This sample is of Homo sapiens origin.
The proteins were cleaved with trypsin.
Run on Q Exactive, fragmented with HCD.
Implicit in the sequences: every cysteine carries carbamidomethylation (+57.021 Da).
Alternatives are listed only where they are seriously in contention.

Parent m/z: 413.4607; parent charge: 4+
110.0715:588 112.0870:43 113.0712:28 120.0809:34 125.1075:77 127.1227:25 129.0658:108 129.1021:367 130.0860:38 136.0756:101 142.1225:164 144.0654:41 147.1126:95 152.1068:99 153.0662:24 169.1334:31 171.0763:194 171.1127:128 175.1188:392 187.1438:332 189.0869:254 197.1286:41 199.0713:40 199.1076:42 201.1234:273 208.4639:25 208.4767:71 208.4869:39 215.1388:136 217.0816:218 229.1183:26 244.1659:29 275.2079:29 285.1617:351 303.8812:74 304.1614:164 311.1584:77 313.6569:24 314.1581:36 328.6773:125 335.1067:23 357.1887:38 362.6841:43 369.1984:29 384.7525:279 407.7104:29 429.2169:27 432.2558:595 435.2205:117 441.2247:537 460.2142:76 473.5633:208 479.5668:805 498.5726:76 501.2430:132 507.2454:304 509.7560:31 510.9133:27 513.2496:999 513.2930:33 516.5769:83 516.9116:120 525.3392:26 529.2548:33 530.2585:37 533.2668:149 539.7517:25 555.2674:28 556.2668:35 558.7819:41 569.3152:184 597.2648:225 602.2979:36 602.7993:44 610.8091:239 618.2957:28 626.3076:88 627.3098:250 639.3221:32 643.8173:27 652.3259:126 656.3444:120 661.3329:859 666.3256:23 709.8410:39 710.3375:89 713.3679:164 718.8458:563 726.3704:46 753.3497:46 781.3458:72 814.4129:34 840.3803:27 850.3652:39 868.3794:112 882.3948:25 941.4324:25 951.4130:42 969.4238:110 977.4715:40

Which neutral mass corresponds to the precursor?
Take the m/z, subtract 1.00728, multiply what remains by 4, and you get 1649.814 Da.

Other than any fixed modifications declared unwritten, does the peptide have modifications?
Modifications to report: none.

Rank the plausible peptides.
LTDTSRYTGSHKER
Est. probability: 0.99
Close rivals: -

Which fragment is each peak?
513.25 -> y13+++, 661.33 -> y11++, 479.57 -> y12+++, 432.26 -> y3+, 110.07 -> imm. H, 718.85 -> y12++, 441.22 -> y11+++, 175.12 -> y1+, 285.16 -> y4++, 187.14 -> a2+, 189.09 -> internal TS, 610.81 -> y10++, 217.08 -> internal TD, 171.08 -> internal TS-H2O, 569.32 -> y4+, 304.16 -> y2+, 713.37 -> y6+, 215.14 -> b2+, 652.33 -> y11-H2O++, 328.68 -> y5++, 656.34 -> y5+, 136.08 -> imm. Y, 710.34 -> y12-NH3++, 460.21 -> internal DTSR, 602.80 -> y10-NH3++ M+1, 112.09 -> imm. R-NH3, 197.13 -> b2-H2O+, 558.78 -> y9-NH3++, 199.07 -> internal TD-H2O, 977.47 -> y8+, 709.84 -> y12-H2O++, 357.19 -> y6++, 602.30 -> y10-NH3++, 814.41 -> y7+, 639.32 -> y5-NH3+, 407.71 -> y7++

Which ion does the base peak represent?
m/z 513.2496, ion y13+++, the last 13 residues (TDTSRYTGSHKER), charge 3+.

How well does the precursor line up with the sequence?
m/z calculated: 413.4603. Resulting error: +0.9 ppm.

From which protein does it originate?
Tubulin polymerization-promoting protein family member 3 (TPPP3, Q9BW30), residues 125 to 138.

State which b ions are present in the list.
b2.